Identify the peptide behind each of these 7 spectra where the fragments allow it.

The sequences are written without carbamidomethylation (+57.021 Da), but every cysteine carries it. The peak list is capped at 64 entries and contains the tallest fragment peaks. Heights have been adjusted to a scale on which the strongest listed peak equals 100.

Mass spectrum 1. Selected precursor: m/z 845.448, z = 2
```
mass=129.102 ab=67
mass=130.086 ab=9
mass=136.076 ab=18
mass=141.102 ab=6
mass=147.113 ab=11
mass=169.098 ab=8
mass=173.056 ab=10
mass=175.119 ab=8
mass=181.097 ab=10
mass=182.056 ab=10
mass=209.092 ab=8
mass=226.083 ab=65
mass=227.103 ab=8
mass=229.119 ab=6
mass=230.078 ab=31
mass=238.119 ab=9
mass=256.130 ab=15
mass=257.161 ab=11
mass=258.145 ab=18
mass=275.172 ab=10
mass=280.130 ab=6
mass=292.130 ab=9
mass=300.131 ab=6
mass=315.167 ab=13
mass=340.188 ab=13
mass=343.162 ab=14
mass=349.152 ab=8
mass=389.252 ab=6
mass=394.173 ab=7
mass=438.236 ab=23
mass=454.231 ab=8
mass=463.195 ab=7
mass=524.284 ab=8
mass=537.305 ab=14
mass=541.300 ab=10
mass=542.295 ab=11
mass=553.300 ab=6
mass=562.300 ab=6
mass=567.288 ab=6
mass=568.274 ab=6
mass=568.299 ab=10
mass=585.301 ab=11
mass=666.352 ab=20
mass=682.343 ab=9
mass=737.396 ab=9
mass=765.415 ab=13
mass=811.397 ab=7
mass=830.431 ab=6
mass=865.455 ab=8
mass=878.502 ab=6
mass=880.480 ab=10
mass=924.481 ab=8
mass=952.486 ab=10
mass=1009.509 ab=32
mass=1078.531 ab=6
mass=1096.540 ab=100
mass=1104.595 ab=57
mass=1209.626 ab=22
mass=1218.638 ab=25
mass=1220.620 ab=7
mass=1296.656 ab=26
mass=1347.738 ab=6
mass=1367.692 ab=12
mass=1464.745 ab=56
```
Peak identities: nothing assigned
Assignment: no confident match

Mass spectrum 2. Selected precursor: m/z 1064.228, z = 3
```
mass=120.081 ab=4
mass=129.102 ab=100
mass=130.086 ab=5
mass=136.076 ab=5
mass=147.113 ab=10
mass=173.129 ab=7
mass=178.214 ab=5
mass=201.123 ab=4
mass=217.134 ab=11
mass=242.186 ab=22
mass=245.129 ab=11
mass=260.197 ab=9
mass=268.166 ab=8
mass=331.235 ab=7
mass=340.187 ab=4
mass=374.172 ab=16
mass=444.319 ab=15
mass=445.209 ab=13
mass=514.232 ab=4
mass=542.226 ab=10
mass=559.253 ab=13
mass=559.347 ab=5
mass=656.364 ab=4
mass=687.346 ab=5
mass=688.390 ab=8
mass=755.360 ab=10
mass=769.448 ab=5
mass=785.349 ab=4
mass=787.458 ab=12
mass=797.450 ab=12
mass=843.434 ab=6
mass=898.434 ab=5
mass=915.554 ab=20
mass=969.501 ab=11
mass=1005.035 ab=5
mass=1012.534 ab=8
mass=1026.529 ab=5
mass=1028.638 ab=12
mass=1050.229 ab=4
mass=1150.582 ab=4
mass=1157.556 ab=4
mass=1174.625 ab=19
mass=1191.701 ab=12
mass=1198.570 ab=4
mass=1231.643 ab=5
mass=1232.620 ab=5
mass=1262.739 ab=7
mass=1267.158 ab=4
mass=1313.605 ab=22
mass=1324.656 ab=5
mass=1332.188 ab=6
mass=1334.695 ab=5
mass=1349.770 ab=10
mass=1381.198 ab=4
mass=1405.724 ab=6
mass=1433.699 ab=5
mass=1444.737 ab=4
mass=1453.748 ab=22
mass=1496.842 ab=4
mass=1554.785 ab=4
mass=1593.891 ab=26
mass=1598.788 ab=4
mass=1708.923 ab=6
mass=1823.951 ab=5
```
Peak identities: [(147.113, "y1"), (260.197, "y2"), (331.235, "y3"), (444.319, "y4"), (559.347, "y5"), (688.390, "y6"), (787.458, "y7"), (915.554, "y8"), (1028.638, "y9"), (1191.701, "y10"), (1262.739, "y11"), (1349.770, "y12"), (1496.842, "y13"), (1593.891, "y14"), (797.450, "y14++"), (1708.923, "y15"), (1823.951, "y16"), (1005.035, "y18++"), (1174.625, "y21++"), (1231.643, "y22++"), (1267.158, "y23++"), (1453.748, "y26++"), (969.501, "y26+++"), (129.102, "y1-H2O"), (130.086, "y1-NH3"), (242.186, "y2-H2O"), (769.448, "y7-H2O"), (1444.737, "y26-H2O++"), (217.134, "internal PF-CO"), (245.129, "internal PF"), (340.187, "internal PEL"), (374.172, "internal PFE"), (445.209, "internal PFEA"), (559.253, "internal PFEAN"), (120.081, "F immonium"), (136.076, "Y immonium")]
Assignment: [Acetyl]-LKPFEANPELGKDDPFSAYIKVEDLALK selected as M+1
Estimated confidence: 0.85
Other candidates: [Acetyl]-LKPFEAN[Deamidated]PELGKDDPFSAYIKVEDLALK (0.15)
Either deamidation, or the instrument picked a heavier isotope.
Theoretical neutral mass: 3188.6645 Da

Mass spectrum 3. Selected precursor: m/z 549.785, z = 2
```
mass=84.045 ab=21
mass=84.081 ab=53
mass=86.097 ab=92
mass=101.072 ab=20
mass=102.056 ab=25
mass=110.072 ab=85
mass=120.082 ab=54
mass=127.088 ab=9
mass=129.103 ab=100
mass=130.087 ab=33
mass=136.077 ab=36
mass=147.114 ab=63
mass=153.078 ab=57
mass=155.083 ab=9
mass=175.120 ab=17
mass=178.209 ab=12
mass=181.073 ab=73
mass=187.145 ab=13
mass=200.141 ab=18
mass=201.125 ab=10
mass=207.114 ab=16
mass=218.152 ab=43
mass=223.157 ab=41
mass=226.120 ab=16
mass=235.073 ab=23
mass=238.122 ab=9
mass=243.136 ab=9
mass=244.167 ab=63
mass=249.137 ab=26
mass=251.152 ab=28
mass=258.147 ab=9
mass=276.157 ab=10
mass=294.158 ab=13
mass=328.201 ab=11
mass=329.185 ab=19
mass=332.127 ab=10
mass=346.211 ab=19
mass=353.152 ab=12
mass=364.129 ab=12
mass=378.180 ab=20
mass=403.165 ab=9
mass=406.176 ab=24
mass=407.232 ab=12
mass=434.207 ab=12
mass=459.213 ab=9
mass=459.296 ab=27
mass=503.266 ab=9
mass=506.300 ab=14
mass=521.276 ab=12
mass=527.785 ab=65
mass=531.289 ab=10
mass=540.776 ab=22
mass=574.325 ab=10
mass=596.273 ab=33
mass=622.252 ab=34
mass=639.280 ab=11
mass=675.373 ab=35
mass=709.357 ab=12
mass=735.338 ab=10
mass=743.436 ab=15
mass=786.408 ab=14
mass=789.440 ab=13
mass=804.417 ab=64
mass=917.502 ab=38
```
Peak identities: [(147.114, "y1"), (218.152, "y2"), (346.211, "y3"), (459.296, "y4"), (574.325, "y5"), (675.373, "y6"), (804.417, "y7"), (917.502, "y8"), (129.103, "y1-H2O"), (130.087, "y1-NH3"), (200.141, "y2-H2O"), (201.125, "y2-NH3"), (328.201, "y3-H2O"), (329.185, "y3-NH3"), (786.408, "y7-H2O"), (459.213, "internal IETD"), (84.045, "E-H2O immonium"), (84.081, "K-NH3 immonium"), (86.097, "L/I immonium"), (101.072, "Q immonium"), (102.056, "E immonium"), (110.072, "H immonium")]
Assignment: [Acetyl]-HIETDIQAK selected as M+2
Estimated confidence: 0.99
Theoretical neutral mass: 1095.5560 Da

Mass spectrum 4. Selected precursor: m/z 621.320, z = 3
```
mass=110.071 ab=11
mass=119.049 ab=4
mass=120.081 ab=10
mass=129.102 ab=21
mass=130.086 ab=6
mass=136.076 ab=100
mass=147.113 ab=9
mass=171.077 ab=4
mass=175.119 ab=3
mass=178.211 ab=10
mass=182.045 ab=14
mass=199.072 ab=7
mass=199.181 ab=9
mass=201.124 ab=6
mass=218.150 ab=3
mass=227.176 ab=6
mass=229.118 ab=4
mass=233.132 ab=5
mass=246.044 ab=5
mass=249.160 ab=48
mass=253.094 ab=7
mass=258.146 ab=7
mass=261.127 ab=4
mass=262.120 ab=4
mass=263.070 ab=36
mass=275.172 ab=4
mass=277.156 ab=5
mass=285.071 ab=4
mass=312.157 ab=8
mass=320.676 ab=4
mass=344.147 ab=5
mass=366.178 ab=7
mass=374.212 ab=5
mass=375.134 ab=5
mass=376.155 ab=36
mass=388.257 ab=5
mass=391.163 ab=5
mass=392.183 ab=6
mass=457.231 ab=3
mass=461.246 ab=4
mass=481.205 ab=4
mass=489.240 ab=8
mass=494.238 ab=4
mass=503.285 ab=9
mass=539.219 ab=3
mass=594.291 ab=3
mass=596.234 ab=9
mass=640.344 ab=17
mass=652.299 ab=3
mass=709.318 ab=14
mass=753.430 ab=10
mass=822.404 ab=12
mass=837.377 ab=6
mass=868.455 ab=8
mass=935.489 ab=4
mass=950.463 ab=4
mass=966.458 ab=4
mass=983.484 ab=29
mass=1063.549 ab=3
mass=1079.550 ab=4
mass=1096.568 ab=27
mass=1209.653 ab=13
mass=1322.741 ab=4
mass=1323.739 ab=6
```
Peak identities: [(147.113, "y1"), (275.172, "y2"), (388.257, "y3"), (503.285, "y4"), (640.344, "y5"), (320.676, "y5++"), (753.430, "y6"), (868.455, "y7"), (983.484, "y8"), (1096.568, "y9"), (1209.653, "y10"), (1322.741, "y11"), (277.156, "b2"), (392.183, "b3"), (539.219, "b4"), (652.299, "b5"), (129.102, "y1-H2O"), (130.086, "y1-NH3"), (258.146, "y2-NH3"), (966.458, "y8-NH3"), (1079.550, "y9-NH3"), (249.160, "a2"), (199.181, "internal LL-CO"), (201.124, "internal LD-CO"), (227.176, "internal LL"), (229.118, "internal LD"), (233.132, "internal M[Oxidation]L-CO"), (253.094, "internal HD"), (261.127, "internal M[Oxidation]L"), (263.070, "internal DM[Oxidation]"), (344.147, "internal IDD"), (366.178, "internal DIH"), (374.212, "internal M[Oxidation]LL"), (376.155, "internal LDM[Oxidation]"), (457.231, "internal LIDD"), (481.205, "internal DDIH"), (489.240, "internal LDM[Oxidation]L"), (494.238, "internal HDLQ"), (110.071, "H immonium"), (136.076, "Y immonium"), (1323.739, "y11 M+1")]
Assignment: YLDM[Oxidation]LLIDDIHDLQK selected as M+1
Estimated confidence: 0.99
Theoretical neutral mass: 1859.9339 Da

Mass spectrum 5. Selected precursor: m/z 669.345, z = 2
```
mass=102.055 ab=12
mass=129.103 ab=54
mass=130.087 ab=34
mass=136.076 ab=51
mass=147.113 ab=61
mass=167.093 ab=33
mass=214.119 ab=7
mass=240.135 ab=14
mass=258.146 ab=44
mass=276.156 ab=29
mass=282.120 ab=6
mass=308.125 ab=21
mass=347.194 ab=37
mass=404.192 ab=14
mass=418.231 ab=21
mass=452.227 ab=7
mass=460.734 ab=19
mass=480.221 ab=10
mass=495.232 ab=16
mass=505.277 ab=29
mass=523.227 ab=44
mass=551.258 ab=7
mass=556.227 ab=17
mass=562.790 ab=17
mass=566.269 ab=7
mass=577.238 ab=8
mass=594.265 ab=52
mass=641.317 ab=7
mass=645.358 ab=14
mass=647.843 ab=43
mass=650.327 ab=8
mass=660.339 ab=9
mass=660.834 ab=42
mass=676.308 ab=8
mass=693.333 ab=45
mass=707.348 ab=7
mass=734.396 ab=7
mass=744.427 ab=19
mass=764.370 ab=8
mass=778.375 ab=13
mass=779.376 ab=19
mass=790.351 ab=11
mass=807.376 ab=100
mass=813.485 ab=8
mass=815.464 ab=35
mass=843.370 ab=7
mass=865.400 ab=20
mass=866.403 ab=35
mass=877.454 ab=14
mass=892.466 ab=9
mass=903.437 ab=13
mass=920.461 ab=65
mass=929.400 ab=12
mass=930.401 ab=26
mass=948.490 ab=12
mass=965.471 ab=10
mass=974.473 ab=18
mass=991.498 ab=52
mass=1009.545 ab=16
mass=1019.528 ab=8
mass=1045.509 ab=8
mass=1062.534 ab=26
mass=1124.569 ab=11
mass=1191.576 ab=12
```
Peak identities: nothing assigned
Assignment: no peptide assigned

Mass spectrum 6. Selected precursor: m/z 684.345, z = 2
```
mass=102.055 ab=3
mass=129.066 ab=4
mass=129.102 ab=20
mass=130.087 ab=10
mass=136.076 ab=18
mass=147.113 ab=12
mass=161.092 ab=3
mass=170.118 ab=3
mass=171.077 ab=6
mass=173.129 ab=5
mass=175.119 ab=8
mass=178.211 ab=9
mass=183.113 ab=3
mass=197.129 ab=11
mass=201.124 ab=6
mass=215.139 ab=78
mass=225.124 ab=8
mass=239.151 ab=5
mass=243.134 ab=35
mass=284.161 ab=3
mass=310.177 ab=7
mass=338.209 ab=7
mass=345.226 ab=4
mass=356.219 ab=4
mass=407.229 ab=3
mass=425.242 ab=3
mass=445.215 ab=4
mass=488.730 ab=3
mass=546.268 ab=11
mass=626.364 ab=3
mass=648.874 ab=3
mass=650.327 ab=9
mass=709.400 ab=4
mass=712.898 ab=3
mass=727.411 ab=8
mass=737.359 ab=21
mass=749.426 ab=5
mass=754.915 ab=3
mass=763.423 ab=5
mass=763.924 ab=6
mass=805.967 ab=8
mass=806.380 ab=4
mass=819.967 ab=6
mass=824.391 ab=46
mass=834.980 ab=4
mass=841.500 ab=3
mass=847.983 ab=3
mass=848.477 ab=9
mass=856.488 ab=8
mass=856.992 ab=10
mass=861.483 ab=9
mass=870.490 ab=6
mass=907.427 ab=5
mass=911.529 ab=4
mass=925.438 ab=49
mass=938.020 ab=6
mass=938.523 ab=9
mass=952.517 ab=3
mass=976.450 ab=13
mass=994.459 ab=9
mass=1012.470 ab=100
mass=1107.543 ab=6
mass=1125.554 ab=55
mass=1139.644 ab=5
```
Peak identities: nothing assigned
Assignment: no peptide assigned

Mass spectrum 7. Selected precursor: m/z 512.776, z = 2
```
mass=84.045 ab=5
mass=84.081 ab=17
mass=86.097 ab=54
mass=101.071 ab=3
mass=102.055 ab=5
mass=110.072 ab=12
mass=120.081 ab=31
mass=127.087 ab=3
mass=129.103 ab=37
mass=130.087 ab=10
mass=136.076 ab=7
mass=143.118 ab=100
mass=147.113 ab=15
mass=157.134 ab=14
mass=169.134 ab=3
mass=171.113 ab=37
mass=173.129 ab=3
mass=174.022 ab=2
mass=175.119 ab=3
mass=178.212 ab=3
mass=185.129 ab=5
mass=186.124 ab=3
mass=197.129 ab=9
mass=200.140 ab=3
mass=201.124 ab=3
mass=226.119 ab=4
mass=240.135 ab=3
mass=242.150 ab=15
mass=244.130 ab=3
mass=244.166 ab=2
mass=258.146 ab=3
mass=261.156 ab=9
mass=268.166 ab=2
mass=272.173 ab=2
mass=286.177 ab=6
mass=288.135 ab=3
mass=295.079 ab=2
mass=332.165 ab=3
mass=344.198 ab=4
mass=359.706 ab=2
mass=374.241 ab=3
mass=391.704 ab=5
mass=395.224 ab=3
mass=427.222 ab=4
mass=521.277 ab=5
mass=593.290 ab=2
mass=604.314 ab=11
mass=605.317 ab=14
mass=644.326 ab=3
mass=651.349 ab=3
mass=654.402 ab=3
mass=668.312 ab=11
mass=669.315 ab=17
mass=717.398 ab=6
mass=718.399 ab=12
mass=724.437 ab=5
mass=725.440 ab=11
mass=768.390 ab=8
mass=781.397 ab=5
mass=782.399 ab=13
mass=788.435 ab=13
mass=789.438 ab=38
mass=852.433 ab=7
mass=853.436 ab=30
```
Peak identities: [(147.113, "y1"), (261.156, "y2"), (374.241, "y3"), (521.277, "y4"), (668.312, "y5"), (781.397, "y6"), (852.433, "y7"), (171.113, "b2"), (242.150, "b3"), (129.103, "y1-H2O"), (130.087, "y1-NH3"), (244.130, "y2-NH3"), (604.314, "y5-CH4SO"), (717.398, "y6-CH4SO"), (788.435, "y7-CH4SO"), (143.118, "a2"), (157.134, "internal IA-CO"), (185.129, "internal IA"), (295.079, "internal M[Oxidation]M[Oxidation]"), (332.165, "internal ALM[Oxidation]"), (84.081, "K-NH3 immonium"), (86.097, "L/I immonium"), (605.317, "y5-CH4SO M+1"), (669.315, "y5 M+1"), (718.399, "y6-CH4SO M+1"), (782.399, "y6 M+1"), (789.438, "y7-CH4SO M+1"), (853.436, "y7 M+1")]
Assignment: GIALM[Oxidation]M[Oxidation]LNK selected as M+2
Estimated confidence: 0.99
Theoretical neutral mass: 1021.5300 Da

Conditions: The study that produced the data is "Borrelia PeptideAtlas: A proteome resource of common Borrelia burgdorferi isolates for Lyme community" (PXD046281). This sample is of Borreliella burgdorferi origin.